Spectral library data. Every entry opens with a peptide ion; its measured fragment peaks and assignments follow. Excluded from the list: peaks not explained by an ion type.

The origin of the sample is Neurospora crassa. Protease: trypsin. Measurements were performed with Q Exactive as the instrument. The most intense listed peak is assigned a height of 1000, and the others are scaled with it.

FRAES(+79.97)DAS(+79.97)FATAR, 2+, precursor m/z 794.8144
112.088/166 "Imm-R-NH3"
120.081/372 "Imm-F"
158.093/180 "y1-NH3"
175.119/1000 "y1"
246.156/153 "y2"
287.151/555 "b2-NH3"
304.178/325 "b2"
347.207/189 "y3"
418.241/126 "y4"
504.259/272 "b4"
573.280/200 "b5-H3PO4"
634.328/149 "y6-H3PO4"
688.315/984 "b6-H3PO4"
705.372/721 "y7-H3PO4"
745.823/388 "p-H3PO4++"
820.393/170 "y8-H3PO4"
Match probability: 0.98

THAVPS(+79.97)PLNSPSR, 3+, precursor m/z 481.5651
110.072/352 "Imm-H"
112.087/263 "Imm-R-NH3"
158.093/194 "y1-NH3"
175.119/1000 "y1"
239.114/373 "b2"
262.152/133 "y2"
310.151/461 "b3"
336.677/389 "b7-H3PO4++"
342.179/168 "y3-NH3"
359.205/331 "y3"
409.219/553 "b4"
446.235/437 "y4"
542.275/127 "y5-H2O"
543.256/162 "y5-NH3"
560.280/873 "y5"
673.365/125 "y6"
Match probability: 0.99

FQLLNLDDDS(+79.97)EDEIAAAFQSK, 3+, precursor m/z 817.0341
101.072/127 "Imm-Q"
102.056/117 "Imm-E"
115.087/70 "internal-AA-CO"
120.081/1000 "Imm-F"
129.103/473 "y1-H2O"
130.087/72 "y1-NH3"
143.082/86 "internal-AA"
147.113/119 "y1"
185.129/58 "internal-IA"
200.139/78 "internal-LN-CO"
201.124/106 "internal-LD-CO"
214.119/96 "internal-AAA"
216.099/57 "internal-QS"
228.135/118 "internal-LN"
229.119/115 "internal-LD"
234.145/186 "y2"
245.077/102 "internal-ED"
259.109/104 "b2-NH3"
276.135/615 "b2"
341.220/90 "internal-LLN"
344.195/133 "y3-H2O"
345.178/124 "y3-NH3"
362.205/119 "y3"
389.220/233 "b3"
509.273/204 "y4"
580.308/174 "y5"
599.323/54 "b5-NH3"
651.348/234 "y6"
722.385/394 "y7"
835.469/84 "y8"
Match probability: 0.99